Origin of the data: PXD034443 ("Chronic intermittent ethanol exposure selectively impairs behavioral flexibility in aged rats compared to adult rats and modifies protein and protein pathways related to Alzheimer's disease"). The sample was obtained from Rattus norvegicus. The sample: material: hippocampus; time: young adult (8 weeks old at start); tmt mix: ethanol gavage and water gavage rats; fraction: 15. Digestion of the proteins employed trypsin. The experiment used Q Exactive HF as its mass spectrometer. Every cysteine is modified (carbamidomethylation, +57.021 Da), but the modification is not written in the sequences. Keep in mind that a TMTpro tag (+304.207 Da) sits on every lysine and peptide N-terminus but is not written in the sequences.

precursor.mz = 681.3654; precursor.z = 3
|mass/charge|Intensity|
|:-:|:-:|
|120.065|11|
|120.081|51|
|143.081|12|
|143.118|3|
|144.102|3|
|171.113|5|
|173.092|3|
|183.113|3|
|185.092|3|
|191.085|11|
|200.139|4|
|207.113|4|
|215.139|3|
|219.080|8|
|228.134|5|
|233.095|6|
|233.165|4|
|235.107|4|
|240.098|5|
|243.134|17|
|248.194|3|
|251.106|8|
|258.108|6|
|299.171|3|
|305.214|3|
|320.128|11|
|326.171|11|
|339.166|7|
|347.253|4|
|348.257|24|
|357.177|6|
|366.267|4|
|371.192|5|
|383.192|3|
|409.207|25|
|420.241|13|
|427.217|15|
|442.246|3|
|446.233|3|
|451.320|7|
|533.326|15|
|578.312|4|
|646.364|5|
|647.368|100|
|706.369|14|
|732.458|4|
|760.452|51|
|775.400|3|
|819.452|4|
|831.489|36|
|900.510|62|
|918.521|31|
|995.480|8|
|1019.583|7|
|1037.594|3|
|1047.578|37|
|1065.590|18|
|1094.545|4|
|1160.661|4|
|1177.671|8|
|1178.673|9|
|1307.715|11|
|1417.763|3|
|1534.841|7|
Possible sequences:
- DINLASFIEQVAVSMT - 99%
Modified residues: only the fixed ones
Elemental formula: C84[13C]7H149N19[15N]2O29S
Theoretical neutral mass: 2041.0726 Da
Precursor error: +0.8 ppm
Matched intensity: 76%
Cleavages seen: 12 of 15
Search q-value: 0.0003
Source protein: Pterin-4-alpha-carbinolamine dehydratase (Pcbd1, P61459)
Species: Rattus norvegicus
Neutral mass: 2041.074 Da
Stretches of unproven order: Q10-V11, A12-S14
Identified fragments: {"y1": 120.07, "y2": 251.11, "b1": 420.24, "b2": 533.33, "b3": 647.37, "b4": 760.45, "b5": 831.49, "b6": 918.52, "b7": 1065.59, "b8": 1178.67, "b9": 1307.72, "b11": 1534.84, "y2-H2O": 233.10, "y3-H2O": 320.13, "b6-H2O": 900.51, "b7-H2O": 1047.58, "b8-H2O": 1160.66, "b10-H2O": 1417.76, "a4": 732.46, "a7": 1037.59, "int. VA-CO": 143.12, "int. VA": 171.11, "int. SM-CO": 191.09, "int. IN-CO": 200.14, "int. SF-CO": 207.11, "int. IE-CO": 215.14, "int. SM": 219.08, "int. IN": 228.13, "int. SF": 235.11, "int. EQ-H2O": 240.10, "int. IE": 243.13, "int. EQ": 258.11, "int. NLA": 299.17, "int. EQV-H2O": 339.17, "int. EQV": 357.18, "int. IEQ": 371.19, "immonium F": 120.08, "cleaved tag": 305.21}